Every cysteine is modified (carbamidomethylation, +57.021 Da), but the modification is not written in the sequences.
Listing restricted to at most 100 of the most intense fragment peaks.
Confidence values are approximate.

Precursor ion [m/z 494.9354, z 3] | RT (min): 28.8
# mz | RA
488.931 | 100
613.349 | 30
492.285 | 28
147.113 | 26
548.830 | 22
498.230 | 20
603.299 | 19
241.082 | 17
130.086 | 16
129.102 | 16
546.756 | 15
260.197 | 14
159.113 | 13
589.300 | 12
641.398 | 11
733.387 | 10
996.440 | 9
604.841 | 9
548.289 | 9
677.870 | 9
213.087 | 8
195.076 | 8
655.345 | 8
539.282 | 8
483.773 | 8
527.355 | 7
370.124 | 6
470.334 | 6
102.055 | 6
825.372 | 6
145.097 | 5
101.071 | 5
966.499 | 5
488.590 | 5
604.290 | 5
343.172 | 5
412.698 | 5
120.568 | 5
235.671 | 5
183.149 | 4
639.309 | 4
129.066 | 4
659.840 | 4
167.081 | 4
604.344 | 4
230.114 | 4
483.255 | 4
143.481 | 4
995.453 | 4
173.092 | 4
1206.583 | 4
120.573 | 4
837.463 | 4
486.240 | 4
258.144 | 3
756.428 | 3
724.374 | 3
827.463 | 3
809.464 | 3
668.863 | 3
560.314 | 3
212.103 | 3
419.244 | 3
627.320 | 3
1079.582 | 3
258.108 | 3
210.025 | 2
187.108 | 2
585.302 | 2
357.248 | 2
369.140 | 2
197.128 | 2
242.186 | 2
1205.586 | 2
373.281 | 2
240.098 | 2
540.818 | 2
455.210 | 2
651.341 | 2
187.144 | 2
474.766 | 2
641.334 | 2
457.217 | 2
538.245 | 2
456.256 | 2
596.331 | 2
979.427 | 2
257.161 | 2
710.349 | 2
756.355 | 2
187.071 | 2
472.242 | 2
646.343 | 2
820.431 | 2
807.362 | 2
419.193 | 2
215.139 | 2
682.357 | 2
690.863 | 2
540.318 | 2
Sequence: QEEIRADNGPIIK - 99%
Calculated mass: 1481.7838 Da; Precursor error: +0.4 ppm; Cleavages seen: 12 of 12; From protein: Chromosome condensation protein dpy-27 (dpy-27, P48996); Position in protein: 811-823; Protein's organism: Caenorhabditis elegans; Precursor neutral mass: 1481.784 Da
Peak identities:
101.071 → a1+
102.055 → imm E
129.102 → y1-H2O+
130.086 → y1-NH3+
147.113 → y1+
187.071 → int(AD)
187.144 → y3++
230.114 → a2+
235.671 → y4++
240.098 → b2-H2O+
241.082 → b2-NH3+
242.186 → y2-H2O+
258.108 → b2+
260.197 → y2+
343.172 → int(RAD)
369.140 → b3-H2O+
370.124 → b3-NH3+
373.281 → y3+
412.698 → b7-H2O++
456.256 → int(IRAD)
457.217 → int(RADN)
470.334 → y4+
483.773 → y9-NH3++
488.931 → parent-H2O+++
492.285 → y9++
498.230 → b9-H2O++
527.355 → y5+
540.318 → y10-NH3++
540.818 → y10-NH3++ isotope
546.756 → b10-H2O++
548.830 → y10++
603.299 → b11-H2O++
604.344 → y11-H2O++
604.841 → y11-NH3++
613.349 → y11++
639.309 → b5-NH3+
641.398 → y6+
659.840 → b12-H2O++
668.863 → y12-H2O++
677.870 → y12++
710.349 → b6-NH3+
756.428 → y7+
825.372 → b7-NH3+
827.463 → y8+
995.453 → b9-H2O+
996.440 → b9-NH3+
1205.586 → b11-H2O+
1206.583 → b11-NH3+

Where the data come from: Source species: Caenorhabditis elegans. The study asks how the C. elegans dosage compensation condensin IDC is recruited to the X chromosomes and identifies SDC-3 as an adaptor binding the DPY-27 elbow. Purified recombinant condensin IDC subcomplexes and SDC-3 fragments were cross-linked with BS3 and analysed by cross-linking mass spectrometry to support cryo-EM structural modelling. Sample conditions: treatment: BS3 cross-linking; dose: 0.5 mM BS3; extract: in-gel trypsin digest of cross-linked bands. Digested with trypsin. Instrument of acquisition: Orbitrap Ascend.